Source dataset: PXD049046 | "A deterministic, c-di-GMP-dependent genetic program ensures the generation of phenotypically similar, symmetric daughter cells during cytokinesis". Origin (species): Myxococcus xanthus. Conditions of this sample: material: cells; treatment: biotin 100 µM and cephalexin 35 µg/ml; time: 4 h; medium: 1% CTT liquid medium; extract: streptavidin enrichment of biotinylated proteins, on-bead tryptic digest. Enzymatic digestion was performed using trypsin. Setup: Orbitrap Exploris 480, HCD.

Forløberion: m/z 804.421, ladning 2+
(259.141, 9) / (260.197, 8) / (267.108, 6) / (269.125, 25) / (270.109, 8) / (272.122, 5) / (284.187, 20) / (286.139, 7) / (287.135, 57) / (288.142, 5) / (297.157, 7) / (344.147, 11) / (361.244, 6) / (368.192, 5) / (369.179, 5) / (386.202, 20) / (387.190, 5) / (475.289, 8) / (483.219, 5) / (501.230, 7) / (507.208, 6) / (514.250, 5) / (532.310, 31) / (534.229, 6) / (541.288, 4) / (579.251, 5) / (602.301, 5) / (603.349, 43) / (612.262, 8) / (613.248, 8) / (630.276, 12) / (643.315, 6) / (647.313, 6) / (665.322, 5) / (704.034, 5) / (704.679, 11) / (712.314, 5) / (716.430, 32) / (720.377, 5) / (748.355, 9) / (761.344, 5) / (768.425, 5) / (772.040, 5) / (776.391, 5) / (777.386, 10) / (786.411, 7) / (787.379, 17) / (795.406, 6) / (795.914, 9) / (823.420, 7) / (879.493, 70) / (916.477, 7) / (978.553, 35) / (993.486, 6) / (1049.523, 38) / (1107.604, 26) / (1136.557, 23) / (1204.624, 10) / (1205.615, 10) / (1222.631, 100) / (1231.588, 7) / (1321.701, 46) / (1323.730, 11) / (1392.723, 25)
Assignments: [(260.197, "y_2 +LK"), (361.244, "y_3 +T"), (475.289, "y_4 +N"), (532.310, "y_5 +G"), (603.349, "y_6 +A"), (716.430, "y_7 +I"), (879.493, "y_8 +Y"), (978.553, "y_9 +V"), (1107.604, "y_10 +E"), (1222.631, "y_11 +D"), (1321.701, "y_12 +V"), (1392.723, "y_13 +A"), (287.135, "b_3 +NTA"), (386.202, "b_4 +V"), (501.230, "b_5 +D"), (630.276, "b_6 +E"), (1204.624, "y_11-H2O"), (1205.615, "y_11-NH3"), (269.125, "b_3-H2O"), (270.109, "b_3-NH3"), (368.192, "b_4-H2O"), (369.179, "b_4-NH3"), (483.219, "b_5-H2O"), (612.262, "b_6-H2O"), (613.248, "b_6-NH3"), (712.314, "b_7-NH3"), (259.141, "a_3"), (795.406, "prec-H2O++"), (795.914, "prec-NH3++"), (286.139, "internal AVD"), (344.147, "internal VDE"), (387.190, "internal TAVD"), (507.208, "internal DEVY")]
Match: NTAVDEVYIAGNTLK [0.99]
Modifications: none; Theoretical neutral mass: 1606.8203 Da; Share of listed intensity explained: 71%; Bonds covered: 12 of 14; Neutral mass: 1606.827 Da; Order taken from the database: N1-T2, L14-K15